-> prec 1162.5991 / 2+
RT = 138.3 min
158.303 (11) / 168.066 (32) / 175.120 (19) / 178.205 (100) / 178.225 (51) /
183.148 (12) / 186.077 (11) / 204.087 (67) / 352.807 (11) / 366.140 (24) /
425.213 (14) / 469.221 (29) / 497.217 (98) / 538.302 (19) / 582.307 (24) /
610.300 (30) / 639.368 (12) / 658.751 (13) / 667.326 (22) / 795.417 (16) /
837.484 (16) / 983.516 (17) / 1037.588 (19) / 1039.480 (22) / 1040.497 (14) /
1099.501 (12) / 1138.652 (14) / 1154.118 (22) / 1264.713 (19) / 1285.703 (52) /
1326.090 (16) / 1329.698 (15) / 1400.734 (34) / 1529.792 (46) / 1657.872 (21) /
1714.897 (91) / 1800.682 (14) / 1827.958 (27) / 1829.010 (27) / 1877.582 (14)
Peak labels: y1 +R (175.120), y3 +YS (425.213), y4 +L (538.302), y7 +SLV (837.484), y9 +SL (1037.588), y10 +T (1138.652), y11 +F (1285.703), y12 +D (1400.734), y13 +E (1529.792), y14 +K (1657.872), y15 +G (1714.897), y16 +L (1827.958), b4 (497.217), b5 +L (610.300), b6 +G (667.326), b7 +K (795.417), b9 +ED (1039.480), a4 (469.221), a5 (582.307)
ID: (-18.01)-EFTHLGKEDFTSLSLVLYSR (confidence 60%) / something unlisted (confidence 40%)
Measured neutral mass: 2323.184 Da

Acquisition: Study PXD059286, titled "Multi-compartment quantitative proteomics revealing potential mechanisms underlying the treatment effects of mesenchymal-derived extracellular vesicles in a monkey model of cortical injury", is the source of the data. Source organism: Macaca mulatta. Conditions of this sample: material: depleted plasma; health: cortical injury of primary motor cortex; time: 14 days after injury (before second infusion). Peptides were produced with trypsin as the protease. The peptide ions were fragmented by HCD; the mass spectrometer was Orbitrap Fusion Lumos.